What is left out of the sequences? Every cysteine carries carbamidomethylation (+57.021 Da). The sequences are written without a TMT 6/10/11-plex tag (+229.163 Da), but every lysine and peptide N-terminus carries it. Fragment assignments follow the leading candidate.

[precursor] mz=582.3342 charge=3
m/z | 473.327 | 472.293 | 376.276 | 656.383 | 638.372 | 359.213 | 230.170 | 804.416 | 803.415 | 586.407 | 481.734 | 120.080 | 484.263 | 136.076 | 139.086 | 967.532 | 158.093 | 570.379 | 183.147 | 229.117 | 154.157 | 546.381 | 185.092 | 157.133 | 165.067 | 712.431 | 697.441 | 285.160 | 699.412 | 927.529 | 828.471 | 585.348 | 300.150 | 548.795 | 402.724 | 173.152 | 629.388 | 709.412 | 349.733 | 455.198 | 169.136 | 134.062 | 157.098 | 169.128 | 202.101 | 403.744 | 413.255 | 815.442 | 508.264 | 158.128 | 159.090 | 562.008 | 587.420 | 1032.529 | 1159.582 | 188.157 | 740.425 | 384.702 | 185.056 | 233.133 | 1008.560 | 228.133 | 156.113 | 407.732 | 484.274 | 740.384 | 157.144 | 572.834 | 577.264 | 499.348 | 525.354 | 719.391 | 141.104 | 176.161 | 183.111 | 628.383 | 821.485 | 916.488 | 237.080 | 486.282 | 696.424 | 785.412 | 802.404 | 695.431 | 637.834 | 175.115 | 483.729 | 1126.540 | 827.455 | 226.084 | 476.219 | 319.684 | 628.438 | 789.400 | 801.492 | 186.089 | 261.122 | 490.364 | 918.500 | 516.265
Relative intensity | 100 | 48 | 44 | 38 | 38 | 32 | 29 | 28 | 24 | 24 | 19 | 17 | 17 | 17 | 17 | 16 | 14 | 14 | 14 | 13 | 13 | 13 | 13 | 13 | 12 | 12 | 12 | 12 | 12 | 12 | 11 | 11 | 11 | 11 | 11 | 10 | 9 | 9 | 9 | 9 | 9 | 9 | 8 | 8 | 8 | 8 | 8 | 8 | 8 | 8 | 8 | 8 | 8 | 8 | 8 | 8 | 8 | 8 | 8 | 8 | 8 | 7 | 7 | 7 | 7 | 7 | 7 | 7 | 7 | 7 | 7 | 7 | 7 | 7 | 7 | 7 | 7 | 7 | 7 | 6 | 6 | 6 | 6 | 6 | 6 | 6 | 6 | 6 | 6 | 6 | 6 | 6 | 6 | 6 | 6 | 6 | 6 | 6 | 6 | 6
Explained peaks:
473.327,y2
472.293,b2
376.276,y1
656.383,b4
638.372,b4-H2O
359.213,b1
230.170,tag ion
803.415,b5
586.407,y3
967.532,b7-CH4SO
697.441,y4-NH3
1159.582,b8
628.383,a4
916.488,b6
785.412,b5-H2O
Top hit: ELPSM[+15.9949]LDQLPK (0.99)
Modified residues: oxidation on M5
Molecular formula: C72[13C]8H135N15[15N]2O23S
Precursor mass error: -2.2 ppm
Matched intensity: 36%
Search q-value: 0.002
Protein: Uncharacterized protein (HaLaN_15013, A0A699Z6N8)
Position in protein: 155-165
Precursor neutral mass: 1743.981 Da
Order taken from the database: P3-S4, D7-Q8

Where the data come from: Conditions of this sample: organism: Haematococcus pluvialis; material: extracellular vesicles from culture medium; treatment: high light (350 µmol/m2/s) and sodium acetate (45 mM) stress; extract: exosome protein extraction kit, tryptic peptides; method: TMT labelling, HPLC fractionation, LC-MS/MS. The digestion used trypsin.